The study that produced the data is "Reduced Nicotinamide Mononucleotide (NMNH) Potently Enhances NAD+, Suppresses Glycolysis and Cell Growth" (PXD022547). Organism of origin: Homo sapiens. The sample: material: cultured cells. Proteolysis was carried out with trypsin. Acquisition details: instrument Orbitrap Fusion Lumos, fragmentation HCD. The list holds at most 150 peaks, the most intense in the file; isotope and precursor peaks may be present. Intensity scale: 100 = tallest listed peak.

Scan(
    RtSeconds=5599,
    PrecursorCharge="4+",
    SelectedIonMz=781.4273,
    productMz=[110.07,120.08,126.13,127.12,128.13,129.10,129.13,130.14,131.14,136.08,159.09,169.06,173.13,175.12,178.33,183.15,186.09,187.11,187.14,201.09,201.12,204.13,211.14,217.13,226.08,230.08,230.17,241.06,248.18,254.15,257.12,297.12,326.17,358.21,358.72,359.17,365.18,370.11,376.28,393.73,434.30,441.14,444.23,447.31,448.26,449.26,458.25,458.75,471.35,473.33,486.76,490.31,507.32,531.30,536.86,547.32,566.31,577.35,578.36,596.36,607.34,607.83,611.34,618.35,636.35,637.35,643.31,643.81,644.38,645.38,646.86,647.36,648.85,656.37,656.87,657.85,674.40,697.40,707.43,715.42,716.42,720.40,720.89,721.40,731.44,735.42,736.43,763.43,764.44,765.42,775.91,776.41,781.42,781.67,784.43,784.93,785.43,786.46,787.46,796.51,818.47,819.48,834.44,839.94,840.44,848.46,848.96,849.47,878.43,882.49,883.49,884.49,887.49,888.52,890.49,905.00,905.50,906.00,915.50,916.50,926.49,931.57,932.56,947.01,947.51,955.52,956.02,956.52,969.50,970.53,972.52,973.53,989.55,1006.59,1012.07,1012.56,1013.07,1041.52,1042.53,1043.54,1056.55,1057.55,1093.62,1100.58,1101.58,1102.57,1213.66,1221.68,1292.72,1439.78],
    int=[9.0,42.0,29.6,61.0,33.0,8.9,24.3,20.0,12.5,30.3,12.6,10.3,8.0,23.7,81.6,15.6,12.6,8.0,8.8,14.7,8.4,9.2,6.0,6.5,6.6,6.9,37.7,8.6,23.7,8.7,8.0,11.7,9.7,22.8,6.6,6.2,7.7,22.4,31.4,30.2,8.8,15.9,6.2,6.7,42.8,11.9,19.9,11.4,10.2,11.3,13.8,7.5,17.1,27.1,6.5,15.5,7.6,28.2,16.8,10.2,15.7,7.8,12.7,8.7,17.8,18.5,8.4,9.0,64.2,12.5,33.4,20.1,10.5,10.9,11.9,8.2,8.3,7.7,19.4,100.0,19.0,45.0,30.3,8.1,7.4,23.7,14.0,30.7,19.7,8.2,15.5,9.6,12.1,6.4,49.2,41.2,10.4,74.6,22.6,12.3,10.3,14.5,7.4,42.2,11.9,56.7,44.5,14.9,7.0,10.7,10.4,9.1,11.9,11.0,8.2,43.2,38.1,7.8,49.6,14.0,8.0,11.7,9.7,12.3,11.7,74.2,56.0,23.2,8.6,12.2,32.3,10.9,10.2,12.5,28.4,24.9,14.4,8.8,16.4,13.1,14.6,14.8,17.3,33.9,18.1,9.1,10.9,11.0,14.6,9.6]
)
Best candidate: [+229.1629]-ATELAAEGQLTLQQFAQSTEMLK[+229.1629]R
Conf.: 0.99
Also possible: none in contention
Mods: a TMT 6/10/11-plex tag on the N-terminus and a TMT 6/10/11-plex tag on K23
Calculated mass: 3121.6847 Da
Bond coverage: 17 of 23
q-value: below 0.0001
Species: Homo sapiens
Observed mass: 3121.680 Da
Residues whose order the peaks leave open: A1-E3, T19-K23
Fragment annotation: 175.12 = y1, 1006.59 = y6, 1093.62 = y7, 547.32 = y7++, 1221.68 = y8, 611.34 = y8++, 1292.72 = y9, 646.86 = y9++, 1439.78 = y10, 720.40 = y10++, 784.43 = y11++, 848.46 = y12++, 905.00 = y13++, 955.52 = y14++, 637.35 = y14+++, 1012.07 = y15++, 648.85 = y21++++, 531.30 = b3, 644.38 = b4, 715.42 = b5, 786.46 = b6, 915.50 = b7, 972.52 = b8, 1100.58 = b9, 1213.66 = b10, 888.52 = y5-NH3, 989.55 = y6-NH3, 775.91 = y11-NH3++, 839.94 = y12-NH3++, 947.01 = y14-NH3++, 697.40 = b5-H2O, 186.09 = int. GQ, 201.09 = int. AE, 257.12 = int. QQ, 471.35 = int. LK[+229.1629], 120.08 = imm(F), 230.17 = tag ion, 126.13 = reporter ion, 127.12 = reporter ion, 128.13 = reporter ion, 129.13 = reporter ion, 130.14 = reporter ion, 131.14 = reporter ion, 647.36 = y9++ 13C, 776.41 = y11-NH3++ 13C, 784.93 = y11++ 13C, 785.43 = y11++ 13C2, 787.46 = b6 13C, 848.96 = y12++ 13C, 905.50 = y13++ 13C, 906.00 = y13++ 13C2, 916.50 = b7 13C, 947.51 = y14-NH3++ 13C, 956.02 = y14++ 13C, 956.52 = y14++ 13C2, 973.53 = b8 13C, 1012.56 = y15++ 13C, 1013.07 = y15++ 13C2, 1101.58 = b9 13C, 1102.57 = b9 13C2